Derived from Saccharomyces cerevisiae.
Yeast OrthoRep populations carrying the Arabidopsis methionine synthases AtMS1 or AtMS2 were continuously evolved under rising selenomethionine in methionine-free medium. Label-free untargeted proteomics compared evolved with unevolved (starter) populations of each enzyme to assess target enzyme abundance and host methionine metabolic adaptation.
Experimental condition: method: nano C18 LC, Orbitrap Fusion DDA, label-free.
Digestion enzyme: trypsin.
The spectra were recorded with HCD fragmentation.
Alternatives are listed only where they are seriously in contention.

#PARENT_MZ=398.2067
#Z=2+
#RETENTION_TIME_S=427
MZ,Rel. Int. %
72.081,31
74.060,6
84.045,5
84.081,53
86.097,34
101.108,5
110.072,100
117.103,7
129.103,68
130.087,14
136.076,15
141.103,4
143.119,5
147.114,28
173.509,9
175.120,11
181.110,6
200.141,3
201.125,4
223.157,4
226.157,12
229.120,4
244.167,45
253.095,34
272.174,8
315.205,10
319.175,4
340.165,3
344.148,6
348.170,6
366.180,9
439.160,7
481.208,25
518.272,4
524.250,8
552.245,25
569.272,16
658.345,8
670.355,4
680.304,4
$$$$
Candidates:
#1 HDIDAPK, 0.99
Chemical formula: C34H54N10O12 | Theoretical neutral mass: 794.3923 Da | Mass error: +8.3 ppm | Explained intensity: 76% | Backbone bonds with an ion: 6 of 6 | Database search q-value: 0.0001 | Stretches of unproven order: none
Labelled peaks:
K-NH3 immonium	84.08
L/I immonium	86.10
K immonium	101.11
H immonium	110.07
y1-H2O	129.10
y1-NH3	130.09
y1	147.11
DI-CO internal	201.13
y2-H2O	226.16
DI internal	229.12
y2	244.17
b2	253.10
y3	315.21
DID internal	344.15
b3-H2O	348.17
b3	366.18
b4	481.21
a5	524.25
b5	552.25
y6	658.35